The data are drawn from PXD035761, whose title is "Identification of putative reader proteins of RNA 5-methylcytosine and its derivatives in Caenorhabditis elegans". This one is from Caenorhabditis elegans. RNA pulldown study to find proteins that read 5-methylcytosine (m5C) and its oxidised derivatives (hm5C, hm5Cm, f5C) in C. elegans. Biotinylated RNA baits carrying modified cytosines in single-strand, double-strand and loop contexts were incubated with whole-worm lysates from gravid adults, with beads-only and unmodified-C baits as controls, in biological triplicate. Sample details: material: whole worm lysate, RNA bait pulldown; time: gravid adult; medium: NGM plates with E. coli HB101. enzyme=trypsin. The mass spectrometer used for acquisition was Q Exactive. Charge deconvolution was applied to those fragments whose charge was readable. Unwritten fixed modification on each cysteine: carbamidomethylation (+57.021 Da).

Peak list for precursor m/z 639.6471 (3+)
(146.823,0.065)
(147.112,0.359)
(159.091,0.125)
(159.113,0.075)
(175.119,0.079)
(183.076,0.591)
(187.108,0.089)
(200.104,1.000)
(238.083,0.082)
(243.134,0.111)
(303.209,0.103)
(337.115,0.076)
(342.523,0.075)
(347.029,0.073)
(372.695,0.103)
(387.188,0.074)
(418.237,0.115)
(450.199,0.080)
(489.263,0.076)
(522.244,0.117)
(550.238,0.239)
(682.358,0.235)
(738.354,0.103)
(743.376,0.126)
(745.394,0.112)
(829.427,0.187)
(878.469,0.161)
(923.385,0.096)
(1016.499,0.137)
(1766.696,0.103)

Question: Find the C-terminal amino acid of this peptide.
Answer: Lysine (K).

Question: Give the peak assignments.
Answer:
y1	147.112
immonium W	159.091
b2-NH3	183.076
b2	200.104
internal IE	243.134
y2	303.209
y3	418.237
y5	682.358
y11++	738.354
y6	829.427

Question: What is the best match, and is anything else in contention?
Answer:
1. AQIEAQNFWFTYN(deam)RK | highly likely, 95%

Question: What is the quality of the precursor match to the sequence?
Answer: The theoretical value, m/z 639.6478, yields a relative error of -1.2 ppm.

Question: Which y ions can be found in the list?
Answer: y1, y2, y3, y5, y6 and y11.

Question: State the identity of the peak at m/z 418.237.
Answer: m/z 418.237 corresponds to y3, i.e. the last 3 residues (NRK), charge 1+.